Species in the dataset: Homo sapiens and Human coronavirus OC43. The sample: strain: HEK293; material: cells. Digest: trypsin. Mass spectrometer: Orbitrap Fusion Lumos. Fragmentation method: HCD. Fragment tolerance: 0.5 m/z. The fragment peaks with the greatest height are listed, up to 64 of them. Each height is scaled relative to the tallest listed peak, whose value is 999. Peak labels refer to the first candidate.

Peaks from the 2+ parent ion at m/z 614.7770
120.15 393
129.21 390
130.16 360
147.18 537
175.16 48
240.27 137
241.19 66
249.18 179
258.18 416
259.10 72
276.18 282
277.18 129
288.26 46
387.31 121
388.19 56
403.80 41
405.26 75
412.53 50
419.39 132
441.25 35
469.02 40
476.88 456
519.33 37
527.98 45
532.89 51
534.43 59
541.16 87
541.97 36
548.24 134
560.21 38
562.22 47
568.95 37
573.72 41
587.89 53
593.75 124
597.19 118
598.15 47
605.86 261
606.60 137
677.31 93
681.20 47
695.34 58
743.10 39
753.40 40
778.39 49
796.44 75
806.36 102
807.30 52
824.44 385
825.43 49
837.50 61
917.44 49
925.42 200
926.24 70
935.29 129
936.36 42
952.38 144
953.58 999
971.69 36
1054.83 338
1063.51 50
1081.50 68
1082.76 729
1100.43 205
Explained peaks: 147.18 y1, 276.18 y2, 405.26 y3, 534.43 y4, 837.50 y6, 419.39 y6++, 952.38 y7, 476.88 y7++, 1081.50 y8, 541.16 y8++, 277.18 b2, 548.24 b4, 695.34 b5, 824.44 b6, 953.58 b7, 129.21 y1-H2O, 258.18 y2-H2O, 387.31 y3-H2O, 1063.51 y8-H2O, 677.31 b5-H2O, 806.36 b6-H2O, 249.18 a2, 796.44 a6, 925.42 a7, 605.86 p-H2O++, 606.60 p-NH3++, 825.43 b6 isotope
Sequences that fit:
1. FEDRFEEEK (prob. 99%)
Modified residues: none
Calculated monoisotopic mass: 1227.5408 Da
Explained intensity: 60%
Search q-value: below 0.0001
Protein: Protein FAM13A (FAM13A, O94988)
Protein's organism: Homo sapiens
Observed mass: 1227.539 Da
Residues the ladder does not order: none